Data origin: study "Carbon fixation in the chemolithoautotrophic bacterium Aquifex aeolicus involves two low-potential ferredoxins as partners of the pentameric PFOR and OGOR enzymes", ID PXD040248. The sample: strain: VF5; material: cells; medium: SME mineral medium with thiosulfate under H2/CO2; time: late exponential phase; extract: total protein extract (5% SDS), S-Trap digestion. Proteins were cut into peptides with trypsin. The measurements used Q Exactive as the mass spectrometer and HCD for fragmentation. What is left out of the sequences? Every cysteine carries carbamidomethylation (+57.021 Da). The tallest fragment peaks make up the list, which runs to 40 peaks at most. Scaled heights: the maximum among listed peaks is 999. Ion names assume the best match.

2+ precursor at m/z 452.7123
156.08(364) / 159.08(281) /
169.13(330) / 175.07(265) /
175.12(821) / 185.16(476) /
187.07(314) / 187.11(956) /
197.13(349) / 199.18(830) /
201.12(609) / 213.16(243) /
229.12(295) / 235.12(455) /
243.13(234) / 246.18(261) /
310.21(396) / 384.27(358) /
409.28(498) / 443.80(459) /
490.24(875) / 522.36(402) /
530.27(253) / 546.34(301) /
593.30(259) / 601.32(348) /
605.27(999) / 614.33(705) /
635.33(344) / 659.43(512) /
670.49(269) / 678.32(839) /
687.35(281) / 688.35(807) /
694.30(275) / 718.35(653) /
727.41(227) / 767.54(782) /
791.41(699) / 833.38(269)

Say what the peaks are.
175.12: y1, 490.24: y3, 605.27: y4, 718.35: y5, 833.38: y6, 187.07: b2, 159.08: a2

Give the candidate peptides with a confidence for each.
ADIDWER
Chance of being right: 99%

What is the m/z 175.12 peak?
That peak, m/z 175.12, is y1: the last residue (R), charge 1+.

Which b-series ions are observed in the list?
b2.